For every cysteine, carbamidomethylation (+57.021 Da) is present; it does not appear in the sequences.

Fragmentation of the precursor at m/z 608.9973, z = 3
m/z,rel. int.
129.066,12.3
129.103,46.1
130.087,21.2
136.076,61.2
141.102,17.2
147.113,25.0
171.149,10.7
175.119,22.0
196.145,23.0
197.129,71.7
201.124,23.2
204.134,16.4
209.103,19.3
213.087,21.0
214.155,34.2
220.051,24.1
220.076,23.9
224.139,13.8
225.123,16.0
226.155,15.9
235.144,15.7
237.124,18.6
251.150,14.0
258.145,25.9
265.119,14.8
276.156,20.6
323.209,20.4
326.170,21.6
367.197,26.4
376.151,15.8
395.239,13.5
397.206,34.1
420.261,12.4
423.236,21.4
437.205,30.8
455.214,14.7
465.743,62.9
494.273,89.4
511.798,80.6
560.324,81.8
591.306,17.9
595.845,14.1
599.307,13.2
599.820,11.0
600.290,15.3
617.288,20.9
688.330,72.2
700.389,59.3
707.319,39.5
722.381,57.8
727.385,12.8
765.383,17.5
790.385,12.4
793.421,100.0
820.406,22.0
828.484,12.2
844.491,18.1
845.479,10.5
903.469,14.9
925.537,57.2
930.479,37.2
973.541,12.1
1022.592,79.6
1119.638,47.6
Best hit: QLETYAPPPKPVVEEK (confidence 0.99)
Modified residues: none; Formula: C84H133N19O26; Monoisotopic mass: 1823.9669 Da; Precursor mass error: +1.7 ppm; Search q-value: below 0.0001; Order not fixed by the main ion series: Q1-Y5, P11-E14
Fragment assignments: y1-H2O (129.10); y1-NH3 (130.09); imm. Y (136.08); y1 (147.11); a2 (214.16); b2-H2O (224.14); b2-NH3 (225.12); y2-H2O (258.15); y2 (276.16); PPK internal (323.21); PPPK internal (420.26); b4-NH3 (455.21); y9 2+ (511.80); y10 2+ (560.32); y11 2+ (595.85); b5-H2O (617.29); b6-H2O (688.33); y6 (700.39); y7 (828.48); y8 (925.54); y9 (1022.59); y10 (1119.64)

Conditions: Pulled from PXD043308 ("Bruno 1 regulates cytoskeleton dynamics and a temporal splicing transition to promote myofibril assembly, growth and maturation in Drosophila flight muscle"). Origin (species): Drosophila melanogaster. Sample conditions: material: flight muscle. Digestion was done with trypsin. Instrument and fragmentation method: Q Exactive HF, HCD.